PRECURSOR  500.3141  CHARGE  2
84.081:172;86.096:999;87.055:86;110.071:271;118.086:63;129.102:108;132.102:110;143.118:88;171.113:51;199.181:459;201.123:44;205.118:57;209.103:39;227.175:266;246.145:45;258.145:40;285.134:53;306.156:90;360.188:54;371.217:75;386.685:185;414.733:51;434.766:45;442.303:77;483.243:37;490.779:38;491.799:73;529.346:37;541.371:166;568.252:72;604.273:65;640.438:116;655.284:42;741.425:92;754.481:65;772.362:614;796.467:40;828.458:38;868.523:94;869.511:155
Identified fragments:
mz,ion
132.10,y1 +I
246.15,y2 +N
360.19,y3 +N
442.30,b4
541.37,b5 +V
640.44,b6 +V
754.48,b7 +N
868.52,b8 +N
434.77,b8^2
491.80,precursor-NH3^2
84.08,Imm-K-NH3
86.10,Imm-L/I
87.06,Imm-N
Call: KLTVVVNNI
ID confidence: 99%
Alternative assignments: none in contention
Modified residues: none | Bond coverage: 5 of 8 | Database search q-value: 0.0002 | Source protein: E3 ubiquitin-protein ligase TRAF7 (TRAF7, Q6Q0C0) | Precursor neutral mass: 998.614 Da | Order taken from the database: K1-V4

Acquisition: Species of origin: Homo sapiens. Sample details: run type: fraction series; strain: SK-N-MC expressing HLA-A*02:01; material: cells; health: Ewing sarcoma; treatment: interferon gamma; dose: 100 IU/mL; time: 24 h; extract: HLA class I peptides (bb7.2 immunoprecipitation); fraction: 9. Measurement was carried out with no protease digestion. Instrument = Orbitrap Fusion; fragmentation = HCD.